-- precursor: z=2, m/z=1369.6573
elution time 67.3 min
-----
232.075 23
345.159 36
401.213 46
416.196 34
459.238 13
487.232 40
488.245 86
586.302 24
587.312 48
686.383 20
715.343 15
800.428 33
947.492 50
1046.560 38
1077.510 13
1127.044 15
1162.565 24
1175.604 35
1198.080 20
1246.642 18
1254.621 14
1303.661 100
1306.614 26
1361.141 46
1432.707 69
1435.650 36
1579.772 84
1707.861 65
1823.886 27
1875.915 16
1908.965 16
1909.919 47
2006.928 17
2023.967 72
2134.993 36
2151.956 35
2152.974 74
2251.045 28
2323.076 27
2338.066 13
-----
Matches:
1) AC[Carbamidomethyl]LAAVENSDKFEGAEVFNVVSPER (0.99)
Modifications: carbamidomethylation on C2
Formula: C118H184N32O41S
Theoretical neutral mass: 2737.3017 Da
Error: -0.6 ppm
Backbone bonds with an ion: 20 of 24
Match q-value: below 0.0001
Protein: NAD-dependent epimerase/dehydratase domain-containing protein (SMACR_08813, A0A8S8ZDX6)
Species: Sordaria macrospora
Observed mass: 2737.300 Da
Peak identities:
b2: 232.08
b3: 345.16
y3: 401.21
b4: 416.20
a5: 459.24
b5: 487.23
y4: 488.25
b6: 586.30
y5: 587.31
y6: 686.38
b7: 715.34
y7: 800.43
y8: 947.49
y9: 1046.56
y10: 1175.60
y11: 1246.64
y12: 1303.66
b12: 1306.61
p-NH3++: 1361.14
y13: 1432.71
b13: 1435.65
y14: 1579.77
y15: 1707.86
y17: 1909.92
y18-NH3: 2006.93
y18: 2023.97
b20-NH3: 2134.99
b21: 2251.05

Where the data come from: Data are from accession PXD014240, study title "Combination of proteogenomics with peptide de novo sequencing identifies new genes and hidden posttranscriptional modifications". Species: Sordaria macrospora. The sample: strain: R19027 (wild type); genotype: wild type; genome: PRJNA391581; material: mycelium; time: 7 days; medium: BMM liquid medium; method: trypsin digestion, pH 8. Protein digestion was performed with trypsin.